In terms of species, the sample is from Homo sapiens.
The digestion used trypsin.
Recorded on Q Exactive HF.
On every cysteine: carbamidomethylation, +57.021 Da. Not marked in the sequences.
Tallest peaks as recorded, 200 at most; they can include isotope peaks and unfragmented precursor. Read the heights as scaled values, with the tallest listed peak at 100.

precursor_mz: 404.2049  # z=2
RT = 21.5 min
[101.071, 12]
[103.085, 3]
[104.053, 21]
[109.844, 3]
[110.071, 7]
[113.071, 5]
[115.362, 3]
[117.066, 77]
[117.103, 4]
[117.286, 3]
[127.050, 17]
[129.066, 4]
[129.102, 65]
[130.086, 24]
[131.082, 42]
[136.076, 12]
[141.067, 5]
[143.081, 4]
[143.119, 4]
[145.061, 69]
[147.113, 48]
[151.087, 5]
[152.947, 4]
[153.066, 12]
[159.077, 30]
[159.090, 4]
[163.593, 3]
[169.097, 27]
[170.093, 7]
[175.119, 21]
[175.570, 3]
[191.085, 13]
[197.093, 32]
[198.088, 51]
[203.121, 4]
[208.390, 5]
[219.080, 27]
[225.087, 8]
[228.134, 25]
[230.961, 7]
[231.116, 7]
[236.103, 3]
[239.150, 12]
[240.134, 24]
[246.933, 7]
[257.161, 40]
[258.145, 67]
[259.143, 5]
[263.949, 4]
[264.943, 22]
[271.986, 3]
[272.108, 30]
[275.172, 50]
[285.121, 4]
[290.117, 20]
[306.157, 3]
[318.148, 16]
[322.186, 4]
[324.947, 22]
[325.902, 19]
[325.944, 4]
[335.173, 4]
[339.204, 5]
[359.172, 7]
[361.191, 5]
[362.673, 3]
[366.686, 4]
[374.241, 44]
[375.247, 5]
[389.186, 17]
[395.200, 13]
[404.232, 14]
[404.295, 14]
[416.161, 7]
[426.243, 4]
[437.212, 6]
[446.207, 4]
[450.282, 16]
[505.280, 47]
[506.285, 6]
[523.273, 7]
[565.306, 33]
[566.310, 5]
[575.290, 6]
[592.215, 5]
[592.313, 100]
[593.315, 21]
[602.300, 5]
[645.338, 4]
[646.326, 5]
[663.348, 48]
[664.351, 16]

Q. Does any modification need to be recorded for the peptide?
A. No.

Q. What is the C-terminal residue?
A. Lysine, K.

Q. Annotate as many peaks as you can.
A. 147.113 = y1+ +K, 275.172 = y2+ +Q, 374.241 = y3+ +V, 505.280 = y4+ +M, 592.313 = y5+ +S, 663.348 = y6+ +A, 145.061 = b2+ +GS, 129.102 = y1-H2O+, 130.086 = y1-NH3+, 257.161 = y2-H2O+, 258.145 = y2-NH3+, 575.290 = y5-NH3+, 645.338 = y6-H2O+, 646.326 = y6-NH3+, 366.686 = y7-H2O++, 127.050 = b2-H2O+, 198.088 = b3-H2O+, 285.121 = b4-H2O+, 416.161 = b5-H2O+, 117.066 = a2+, 395.200 = precursor-H2O++, 131.082 = int. SA-CO, 141.067 = int. SA-H2O, 159.077 = int. SA, 191.085 = int. SM-CO, 203.121 = int. MV-CO, 219.080 = int. SM, 228.134 = int. VQ, 231.116 = int. MV, 272.108 = int. ASM-H2O, 290.117 = int. ASM, 318.148 = int. SMV, 359.172 = int. MVQ, 389.186 = int. ASMV, 446.207 = int. SMVQ, 101.071 = imm Q, 104.053 = imm M, 375.247 = y3+ M+1, 506.285 = y4+ M+1, 593.315 = y5+ M+1, 664.351 = y6+ M+1

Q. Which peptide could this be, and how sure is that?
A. {"GSASMVQK": "near certain, 99%"}

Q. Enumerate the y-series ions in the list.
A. y1, y2, y3, y4, y5 and y6.

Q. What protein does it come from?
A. CXXC motif containing zinc binding protein (CZIB, Q9NWV4), residues 59 to 66.